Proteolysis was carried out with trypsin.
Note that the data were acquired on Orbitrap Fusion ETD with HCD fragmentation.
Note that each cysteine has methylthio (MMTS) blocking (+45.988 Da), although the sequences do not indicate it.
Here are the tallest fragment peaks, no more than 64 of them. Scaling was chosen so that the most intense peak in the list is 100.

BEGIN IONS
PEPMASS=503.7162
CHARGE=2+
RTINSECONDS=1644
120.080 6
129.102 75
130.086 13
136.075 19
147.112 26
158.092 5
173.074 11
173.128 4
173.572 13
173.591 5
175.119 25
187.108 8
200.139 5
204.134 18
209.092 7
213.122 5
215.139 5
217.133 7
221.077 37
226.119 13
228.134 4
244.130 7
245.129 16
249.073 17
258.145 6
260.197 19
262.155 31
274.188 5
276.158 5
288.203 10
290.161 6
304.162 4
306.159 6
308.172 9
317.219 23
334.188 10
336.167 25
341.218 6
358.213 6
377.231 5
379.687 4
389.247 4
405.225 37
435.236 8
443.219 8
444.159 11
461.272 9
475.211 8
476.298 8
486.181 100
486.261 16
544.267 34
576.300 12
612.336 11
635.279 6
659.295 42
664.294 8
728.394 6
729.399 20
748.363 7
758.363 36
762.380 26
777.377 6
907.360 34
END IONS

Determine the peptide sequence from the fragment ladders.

With m/z 503.7162 and charge 2+, the precursor has a neutral mass of 1005.418 Da.

The y series goes from the C-terminus, and its starting value is water plus a proton (19.018):
y1 175.119: +156.101 = R
y2 306.159: +131.040 = M
y3 443.219: +137.060 = H
y4 544.267: +101.048 = T
y5 659.295: +115.028 = D
y6 758.363: +99.068 = V
y7 907.360: +148.997 = C(+45.99)
From the last y ion to the intact peptide (MH+): 99.07 = V

Assigned peptide VCVDTHMR, theoretical mass 1005.419 Da.

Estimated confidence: 99%
Fragment matches: y(1) +R 175.12 | y(2) +M 306.16 | y(3) +H 443.22 | y(4) +T 544.27 | y(5) +D 659.30 | y(6) +V 758.36 | y(6)++ 379.69 | y(7) +C 907.36 | b(2) +VC 249.07 | y(1)-NH3 158.09 | a(2) 221.08